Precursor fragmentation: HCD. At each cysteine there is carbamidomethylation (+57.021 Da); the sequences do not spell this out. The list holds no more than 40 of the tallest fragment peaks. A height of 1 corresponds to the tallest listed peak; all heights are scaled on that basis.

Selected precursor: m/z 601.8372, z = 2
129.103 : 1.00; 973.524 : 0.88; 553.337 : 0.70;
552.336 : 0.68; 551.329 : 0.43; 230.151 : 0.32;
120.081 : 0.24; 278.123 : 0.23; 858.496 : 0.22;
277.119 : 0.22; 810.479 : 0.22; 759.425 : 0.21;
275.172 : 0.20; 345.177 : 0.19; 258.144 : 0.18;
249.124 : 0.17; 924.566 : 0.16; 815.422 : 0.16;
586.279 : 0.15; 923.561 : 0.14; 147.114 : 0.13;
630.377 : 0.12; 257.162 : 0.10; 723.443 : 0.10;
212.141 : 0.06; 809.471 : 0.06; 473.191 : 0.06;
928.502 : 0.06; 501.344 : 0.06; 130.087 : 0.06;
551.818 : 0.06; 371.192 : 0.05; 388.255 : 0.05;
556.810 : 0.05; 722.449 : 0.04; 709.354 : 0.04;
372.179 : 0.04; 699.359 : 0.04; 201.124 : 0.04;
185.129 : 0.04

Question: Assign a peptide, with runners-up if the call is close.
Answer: TKDVEELIQK 99%

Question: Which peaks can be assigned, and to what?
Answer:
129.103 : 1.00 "y1-H2O"; 973.524 : 0.88 "y8"; 553.337 : 0.70 "unknown";
552.336 : 0.68 "unknown"; 551.329 : 0.43 "unknown"; 230.151 : 0.32 "b2";
120.081 : 0.24 "unknown"; 278.123 : 0.23 "unknown"; 858.496 : 0.22 "y7";
277.119 : 0.22 "unknown"; 810.479 : 0.22 "unknown"; 759.425 : 0.21 "y6";
275.172 : 0.20 "y2"; 345.177 : 0.19 "b3"; 258.144 : 0.18 "y2-NH3";
249.124 : 0.17 "unknown"; 924.566 : 0.16 "unknown"; 815.422 : 0.16 "b7";
586.279 : 0.15 "unknown"; 923.561 : 0.14 "unknown"; 147.114 : 0.13 "y1";
630.377 : 0.12 "y5"; 257.162 : 0.10 "y2-H2O"; 723.443 : 0.10 "unknown";
212.141 : 0.06 "b2-H2O"; 809.471 : 0.06 "unknown"; 473.191 : 0.06 "int. DVEE";
928.502 : 0.06 "b8"; 501.344 : 0.06 "y4"; 130.087 : 0.06 "y1-NH3";
551.818 : 0.06 "unknown"; 371.192 : 0.05 "unknown"; 388.255 : 0.05 "y3";
556.810 : 0.05 "unknown"; 722.449 : 0.04 "unknown"; 709.354 : 0.04 "unknown";
372.179 : 0.04 "int. EEL"; 699.359 : 0.04 "unknown"; 201.124 : 0.04 "unknown";
185.129 : 0.04 "unknown"